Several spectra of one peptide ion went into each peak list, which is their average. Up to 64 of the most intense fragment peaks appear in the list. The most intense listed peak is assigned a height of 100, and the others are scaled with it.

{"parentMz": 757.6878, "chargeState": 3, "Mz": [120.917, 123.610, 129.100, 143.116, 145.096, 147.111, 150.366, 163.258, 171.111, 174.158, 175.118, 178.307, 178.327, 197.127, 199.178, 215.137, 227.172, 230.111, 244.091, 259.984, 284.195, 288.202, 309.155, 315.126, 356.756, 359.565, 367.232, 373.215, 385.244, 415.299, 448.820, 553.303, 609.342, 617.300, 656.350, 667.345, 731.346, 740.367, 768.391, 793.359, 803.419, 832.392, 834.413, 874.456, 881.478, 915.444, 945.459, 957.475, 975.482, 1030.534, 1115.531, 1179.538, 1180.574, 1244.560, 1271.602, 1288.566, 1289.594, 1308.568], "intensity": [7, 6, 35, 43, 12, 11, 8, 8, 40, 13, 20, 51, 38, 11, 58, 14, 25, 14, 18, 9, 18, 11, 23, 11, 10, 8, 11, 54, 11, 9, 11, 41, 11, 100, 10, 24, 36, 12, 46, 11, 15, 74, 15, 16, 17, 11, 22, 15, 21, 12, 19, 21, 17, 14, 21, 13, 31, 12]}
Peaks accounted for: a2 (143.12), b2 (171.11), y1 (175.12), b3 (284.20), y5²⁺ (309.16), b4-H2O (367.23), y3 (373.22), b4 (385.24), y5-CH4SO (553.30), y5 (617.30), y6-CH4SO (667.35), y6 (731.35), y7-CH4SO (768.39), y7 (832.39), y8-CH4SO (881.48), y8 (945.46), y10-CH4SO (1115.53), b11 (1179.54), y11 (1308.57)
Top candidate: AVITATQMM[+15.9949]ESM[+15.9949]ITNPM[+15.9949]PTR (0.55); or AVITATQM[+15.9949]MESM[+15.9949]ITNPM[+15.9949]PTR (0.40)
Protein: Pyruvate kinase II (pykA, P21599) | Taxon: Escherichia coli

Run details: Material from Escherichia coli was analysed. Ion dissociation was performed by HCD.